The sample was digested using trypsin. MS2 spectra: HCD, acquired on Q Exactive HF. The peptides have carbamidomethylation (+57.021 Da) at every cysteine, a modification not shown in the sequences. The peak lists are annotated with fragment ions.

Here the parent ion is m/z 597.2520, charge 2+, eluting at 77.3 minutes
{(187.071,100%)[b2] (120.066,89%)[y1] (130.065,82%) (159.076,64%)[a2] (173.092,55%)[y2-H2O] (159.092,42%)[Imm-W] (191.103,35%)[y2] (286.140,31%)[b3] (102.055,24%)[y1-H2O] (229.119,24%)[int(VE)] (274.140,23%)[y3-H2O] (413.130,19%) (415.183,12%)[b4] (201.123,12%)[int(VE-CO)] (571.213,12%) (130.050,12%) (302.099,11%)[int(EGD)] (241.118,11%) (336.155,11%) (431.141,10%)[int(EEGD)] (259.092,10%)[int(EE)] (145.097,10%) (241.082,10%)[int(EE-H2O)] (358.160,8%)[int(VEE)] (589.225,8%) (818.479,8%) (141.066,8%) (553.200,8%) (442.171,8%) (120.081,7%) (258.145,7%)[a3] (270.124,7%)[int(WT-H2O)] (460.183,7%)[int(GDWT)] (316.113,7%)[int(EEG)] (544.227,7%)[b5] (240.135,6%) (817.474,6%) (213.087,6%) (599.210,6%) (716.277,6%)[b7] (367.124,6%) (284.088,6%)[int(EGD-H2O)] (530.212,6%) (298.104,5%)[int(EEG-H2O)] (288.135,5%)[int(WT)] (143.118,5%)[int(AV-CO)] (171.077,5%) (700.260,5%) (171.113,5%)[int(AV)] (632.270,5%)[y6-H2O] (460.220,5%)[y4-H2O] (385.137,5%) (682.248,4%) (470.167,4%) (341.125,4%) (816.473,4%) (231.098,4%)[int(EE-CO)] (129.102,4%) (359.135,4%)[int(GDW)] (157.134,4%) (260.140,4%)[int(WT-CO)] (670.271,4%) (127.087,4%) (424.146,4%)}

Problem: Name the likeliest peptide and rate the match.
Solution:
* DAVEEGDWTAT - confident

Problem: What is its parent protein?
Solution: Protein-glutamine gamma-glutamyltransferase 2 (TGM2, P21980), residues 81 to 91.

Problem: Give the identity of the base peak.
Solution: Identity of m/z 187.071: b2 - the first 2 residues (DA), charge 1+.